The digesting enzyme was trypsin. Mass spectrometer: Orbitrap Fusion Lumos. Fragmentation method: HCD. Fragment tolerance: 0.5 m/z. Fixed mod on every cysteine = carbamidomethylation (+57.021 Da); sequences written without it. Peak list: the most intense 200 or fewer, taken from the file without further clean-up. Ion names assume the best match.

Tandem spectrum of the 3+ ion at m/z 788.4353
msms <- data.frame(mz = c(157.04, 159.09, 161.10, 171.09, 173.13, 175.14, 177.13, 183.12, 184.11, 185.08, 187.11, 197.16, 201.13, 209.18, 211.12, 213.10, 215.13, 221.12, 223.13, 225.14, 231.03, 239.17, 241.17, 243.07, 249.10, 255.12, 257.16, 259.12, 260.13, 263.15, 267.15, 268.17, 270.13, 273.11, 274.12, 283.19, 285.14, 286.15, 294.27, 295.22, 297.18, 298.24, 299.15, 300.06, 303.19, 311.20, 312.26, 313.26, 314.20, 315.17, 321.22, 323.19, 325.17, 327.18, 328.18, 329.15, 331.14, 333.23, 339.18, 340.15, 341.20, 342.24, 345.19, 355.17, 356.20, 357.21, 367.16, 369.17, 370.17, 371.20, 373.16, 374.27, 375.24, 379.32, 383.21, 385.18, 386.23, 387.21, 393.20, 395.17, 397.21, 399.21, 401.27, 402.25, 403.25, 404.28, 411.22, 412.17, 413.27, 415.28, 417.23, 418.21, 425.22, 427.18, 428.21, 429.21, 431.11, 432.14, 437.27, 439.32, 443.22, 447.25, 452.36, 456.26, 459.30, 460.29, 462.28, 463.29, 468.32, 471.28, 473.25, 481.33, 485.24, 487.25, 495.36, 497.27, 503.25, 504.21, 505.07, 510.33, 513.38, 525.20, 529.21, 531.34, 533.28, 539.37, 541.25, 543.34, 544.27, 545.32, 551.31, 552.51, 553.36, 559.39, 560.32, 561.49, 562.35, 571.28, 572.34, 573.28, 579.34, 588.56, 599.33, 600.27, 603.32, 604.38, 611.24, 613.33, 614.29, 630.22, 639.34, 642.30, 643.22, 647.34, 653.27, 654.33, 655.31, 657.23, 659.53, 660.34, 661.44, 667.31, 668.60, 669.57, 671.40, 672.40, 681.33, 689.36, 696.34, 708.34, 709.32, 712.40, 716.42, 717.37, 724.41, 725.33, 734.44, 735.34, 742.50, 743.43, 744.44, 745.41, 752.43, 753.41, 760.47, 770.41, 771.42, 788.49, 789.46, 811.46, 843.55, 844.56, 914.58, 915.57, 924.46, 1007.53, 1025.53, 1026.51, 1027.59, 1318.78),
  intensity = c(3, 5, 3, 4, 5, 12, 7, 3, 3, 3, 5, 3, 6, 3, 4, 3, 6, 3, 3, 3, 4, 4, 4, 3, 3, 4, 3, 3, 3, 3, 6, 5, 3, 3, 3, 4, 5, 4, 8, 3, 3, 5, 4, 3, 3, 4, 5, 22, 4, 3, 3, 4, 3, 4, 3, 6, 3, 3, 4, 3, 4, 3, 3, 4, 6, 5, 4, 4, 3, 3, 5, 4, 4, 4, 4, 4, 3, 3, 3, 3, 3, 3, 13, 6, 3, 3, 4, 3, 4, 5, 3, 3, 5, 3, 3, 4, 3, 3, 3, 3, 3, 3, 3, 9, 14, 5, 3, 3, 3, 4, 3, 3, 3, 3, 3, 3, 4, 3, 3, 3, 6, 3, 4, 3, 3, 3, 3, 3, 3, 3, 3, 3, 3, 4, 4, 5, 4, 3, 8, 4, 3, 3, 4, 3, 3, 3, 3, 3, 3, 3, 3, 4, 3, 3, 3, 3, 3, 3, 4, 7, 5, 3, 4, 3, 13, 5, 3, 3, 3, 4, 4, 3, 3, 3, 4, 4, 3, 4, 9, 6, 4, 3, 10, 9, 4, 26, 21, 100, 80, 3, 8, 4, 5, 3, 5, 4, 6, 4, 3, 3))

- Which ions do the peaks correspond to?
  {"175.14": "y1", "345.19": "y3", "402.25": "y4", "459.30": "y5", "572.34": "y6", "671.40": "y7", "742.50": "y8", "843.55": "y9", "914.58": "y10", "187.11": "b2", "712.40": "b6", "924.46": "b8", "1025.53": "b9", "329.15": "b3-H2O", "1007.53": "b9-H2O", "159.09": "a2", "460.29": "y5 isotope", "672.40": "y7 isotope", "844.56": "y9 isotope", "915.57": "y10 isotope", "1026.51": "b9 isotope"}

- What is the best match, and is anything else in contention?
  EGCDIHVITPITLATAVLGGAVR, firm, 99%